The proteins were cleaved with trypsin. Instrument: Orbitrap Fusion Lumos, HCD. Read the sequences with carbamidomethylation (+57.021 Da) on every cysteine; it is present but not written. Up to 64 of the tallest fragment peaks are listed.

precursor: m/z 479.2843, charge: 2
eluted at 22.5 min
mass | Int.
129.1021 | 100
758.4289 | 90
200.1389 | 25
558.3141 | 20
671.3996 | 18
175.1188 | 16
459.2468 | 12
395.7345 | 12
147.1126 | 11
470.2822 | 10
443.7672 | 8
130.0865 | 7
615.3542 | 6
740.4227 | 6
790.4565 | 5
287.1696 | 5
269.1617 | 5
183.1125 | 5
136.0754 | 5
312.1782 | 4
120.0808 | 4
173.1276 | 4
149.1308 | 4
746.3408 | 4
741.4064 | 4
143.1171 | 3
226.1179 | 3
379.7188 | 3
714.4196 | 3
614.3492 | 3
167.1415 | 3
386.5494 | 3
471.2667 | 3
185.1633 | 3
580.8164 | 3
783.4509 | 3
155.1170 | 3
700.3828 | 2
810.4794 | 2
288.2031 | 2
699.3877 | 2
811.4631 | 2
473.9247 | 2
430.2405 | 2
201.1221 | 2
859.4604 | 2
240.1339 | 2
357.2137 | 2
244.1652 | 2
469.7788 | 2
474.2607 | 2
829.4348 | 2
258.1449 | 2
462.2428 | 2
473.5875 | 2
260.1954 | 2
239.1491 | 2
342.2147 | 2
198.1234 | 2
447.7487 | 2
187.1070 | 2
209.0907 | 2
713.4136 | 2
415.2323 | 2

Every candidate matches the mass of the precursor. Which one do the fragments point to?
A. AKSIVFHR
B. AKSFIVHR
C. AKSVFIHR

A
A count of matched b and y ions gives 11 for A, 9 for B and 9 for C.

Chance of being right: 0.99
Annotated peaks: 758.4289 = y6 | 200.1389 = b2 | 558.3141 = y4 | 671.3996 = y5 | 175.1188 = y1 | 459.2468 = y3 | 470.2822 = precursor-H2O++ | 443.7672 = y7++ | 740.4227 = y6-H2O | 287.1696 = b3 | 269.1617 = b3-H2O | 183.1125 = b2-NH3 | 312.1782 = y2 | 120.0808 = imm(F) | 173.1276 = int. SI-CO | 741.4064 = y6-NH3 | 379.7188 = y6++ | 783.4509 = b7 | 201.1221 = int. SI